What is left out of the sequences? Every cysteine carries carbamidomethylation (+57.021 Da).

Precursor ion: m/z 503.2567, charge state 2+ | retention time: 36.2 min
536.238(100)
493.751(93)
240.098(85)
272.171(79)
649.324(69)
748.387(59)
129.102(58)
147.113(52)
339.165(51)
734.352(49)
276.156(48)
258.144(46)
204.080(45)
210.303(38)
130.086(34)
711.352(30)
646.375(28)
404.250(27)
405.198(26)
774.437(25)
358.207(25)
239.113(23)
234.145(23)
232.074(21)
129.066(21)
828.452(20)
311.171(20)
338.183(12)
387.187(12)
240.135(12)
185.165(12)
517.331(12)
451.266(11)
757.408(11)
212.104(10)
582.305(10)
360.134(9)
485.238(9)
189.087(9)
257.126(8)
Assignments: 147.11 [y1 +K], 234.15 [y2 +S], 404.25 [y4 +GI], 517.33 [y5 +I], 646.38 [y6 +E], 774.44 [y7 +Q], 232.07 [b2 +CA], 360.13 [b3 +Q], 129.10 [y1-H2O], 130.09 [y1-NH3], 757.41 [y7-NH3], 828.45 [y8-NH3], 204.08 [a2], 240.14 [int. GIS-H2O], 258.14 [int. GIS]
Interpretation: CAQEIGISK (almost certain)
Modifications: only the fixed ones
Error: +2.7 ppm
Intensity explained: 32%
Backbone bonds with an ion: 6 of 8
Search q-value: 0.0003
Protein: Ribonuclease J (rnj, A0A3Q8CYS2)
Residues: 399-407
Protein's organism: Liquorilactobacillus hordei
Stretches of unproven order: C1-A2, G6-I7
Apparently also in the isolation window: QQVIMEEK, charge 2, m/z 502.76; its peaks: 257.13 [b2], 276.16 [y2], 405.20 [y3], 536.24 [y4], 649.32 [y5], 748.39 [y6]

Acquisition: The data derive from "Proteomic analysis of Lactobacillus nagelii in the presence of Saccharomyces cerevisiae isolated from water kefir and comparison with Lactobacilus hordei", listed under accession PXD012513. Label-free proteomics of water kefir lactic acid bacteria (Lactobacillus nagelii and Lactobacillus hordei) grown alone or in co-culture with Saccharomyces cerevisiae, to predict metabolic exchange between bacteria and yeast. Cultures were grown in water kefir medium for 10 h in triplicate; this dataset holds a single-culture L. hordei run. The peptides come from proteins digested with trypsin. Instrument: Q Exactive HF; fragmentation: HCD.